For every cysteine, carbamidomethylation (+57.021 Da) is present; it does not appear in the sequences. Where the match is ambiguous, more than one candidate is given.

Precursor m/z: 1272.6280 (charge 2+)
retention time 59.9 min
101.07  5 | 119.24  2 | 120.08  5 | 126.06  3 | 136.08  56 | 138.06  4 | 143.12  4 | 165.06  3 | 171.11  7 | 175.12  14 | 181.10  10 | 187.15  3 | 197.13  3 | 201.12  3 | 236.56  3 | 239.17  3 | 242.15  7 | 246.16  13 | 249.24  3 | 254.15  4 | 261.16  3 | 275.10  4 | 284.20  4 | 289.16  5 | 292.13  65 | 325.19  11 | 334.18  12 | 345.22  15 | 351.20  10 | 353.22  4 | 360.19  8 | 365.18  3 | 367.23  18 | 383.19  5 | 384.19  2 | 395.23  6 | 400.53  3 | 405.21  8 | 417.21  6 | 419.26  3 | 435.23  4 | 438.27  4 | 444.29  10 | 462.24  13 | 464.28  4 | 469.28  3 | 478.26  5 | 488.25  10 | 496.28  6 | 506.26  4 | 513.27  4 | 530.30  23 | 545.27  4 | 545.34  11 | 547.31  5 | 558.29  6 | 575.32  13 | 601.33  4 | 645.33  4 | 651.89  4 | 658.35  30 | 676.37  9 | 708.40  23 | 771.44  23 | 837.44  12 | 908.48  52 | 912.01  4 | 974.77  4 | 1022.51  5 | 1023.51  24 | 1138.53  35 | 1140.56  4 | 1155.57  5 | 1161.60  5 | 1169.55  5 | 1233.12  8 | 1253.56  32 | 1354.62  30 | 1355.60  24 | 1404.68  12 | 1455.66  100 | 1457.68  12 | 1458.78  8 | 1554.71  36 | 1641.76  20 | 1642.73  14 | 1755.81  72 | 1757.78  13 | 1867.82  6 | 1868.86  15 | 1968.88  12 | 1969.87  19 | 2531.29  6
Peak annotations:
175.12: y_1+ +R
246.16: y_2+ +A
345.22: y_3+ +V
444.29: y_4+ +V
545.34: y_5+ +T
708.40: y_6+ +Y
837.44: y_7+ +E
908.48: y_8+ +A
1023.51: y_9+ +D
1138.53: y_10+ +D
1253.56: y_11+ +D
1354.62: y_12+ +T
1455.66: y_13+ +T
1554.71: y_14+ +V
1641.76: y_15+ +S
1755.81: y_16+ +N
1868.86: y_17+ +I
171.11: b_2+ +GL
334.18: b_3+ +Y
462.24: b_4+ +Q
575.32: b_5+ +L
676.37: b_6+ +T
558.29: b_5-NH3+
658.35: b_6-H2O+
771.44: b_7-H2O+
143.12: a_2+
201.12: int(VT)
242.15: int(QL)
292.13: int(YQ)
405.21: int(LYQ)
506.26: int(YQLT)
101.07: imm(Q)
136.08: imm(Y)
Leading candidate: GLYQLTINSVTTDDDAEYTVVAR
Match confidence: 99%
PTMs: none
Formula: C110H174N28O41
Theoretical neutral mass: 2543.2391 Da
Precursor error: +0.9 ppm
Share of listed intensity explained: 66%
Cleavages seen: 21 of 22
Source protein: Titin (Ttn, A2ASS6)
Neutral mass: 2543.241 Da
Order not shown by the fragments: G1-L2

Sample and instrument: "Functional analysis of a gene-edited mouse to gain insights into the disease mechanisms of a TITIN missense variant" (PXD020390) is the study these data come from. Species sampled: Mus musculus. Experimental condition: material: heart. Digest: trypsin. Instrument: Q Exactive.